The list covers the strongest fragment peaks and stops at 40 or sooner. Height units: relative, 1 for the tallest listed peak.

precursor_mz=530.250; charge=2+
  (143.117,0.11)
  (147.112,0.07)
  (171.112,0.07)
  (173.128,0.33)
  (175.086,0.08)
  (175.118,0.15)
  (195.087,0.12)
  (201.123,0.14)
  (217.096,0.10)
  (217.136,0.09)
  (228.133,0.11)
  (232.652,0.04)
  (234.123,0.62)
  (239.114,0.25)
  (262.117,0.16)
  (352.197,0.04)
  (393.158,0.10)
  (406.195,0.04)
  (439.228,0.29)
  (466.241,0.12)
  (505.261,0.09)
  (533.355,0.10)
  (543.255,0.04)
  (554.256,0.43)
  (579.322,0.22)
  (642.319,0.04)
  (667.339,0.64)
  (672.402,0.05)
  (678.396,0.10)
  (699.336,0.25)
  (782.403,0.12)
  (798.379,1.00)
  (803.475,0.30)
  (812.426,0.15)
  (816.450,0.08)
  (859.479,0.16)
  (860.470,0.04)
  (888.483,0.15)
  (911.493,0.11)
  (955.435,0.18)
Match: NFMIDTYR (almost certain)
Mods: none; Formula: C47H70N12O14S; Theoretical neutral mass: 1058.4855 Da; Share of listed intensity explained: 47%; Observed mass: 1058.485 Da; Order not shown by the fragments: N1-F2, T6-Y7
Marked peaks: 175.118 = y1 | 439.228 = y3 | 554.256 = y4 | 667.339 = y5 | 798.379 = y6 | 262.117 = b2 | 393.158 = b3 | 234.123 = a2

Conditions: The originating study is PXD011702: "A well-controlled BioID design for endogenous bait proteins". Sample source (organism): Homo sapiens. The study develops a BioID proximity-labelling design for endogenous p53 in which a T2A-BirA* module is knocked into the TP53 locus and a base editor converts T2A cleavage into a p53-BirA* fusion, giving isogenic control and bait populations. Endogenous-design samples are compared with forced overexpression of p53-BirA* and parental controls by label-free quantification after doxorubicin treatment, in biological triplicate. Recorded for this sample: strain: HCT116; material: cells; treatment: doxorubicin and biotin; dose: doxorubicin 1 µM; biotin 50 µM; time: 24 h; medium: McCoy's 5A with dialyzed FBS; extract: streptavidin enrichment of biotinylated proteins. Proteolytic enzyme: trypsin. Measured on Q Exactive. The software merged each recognised isotope cluster into one peak at charge 1.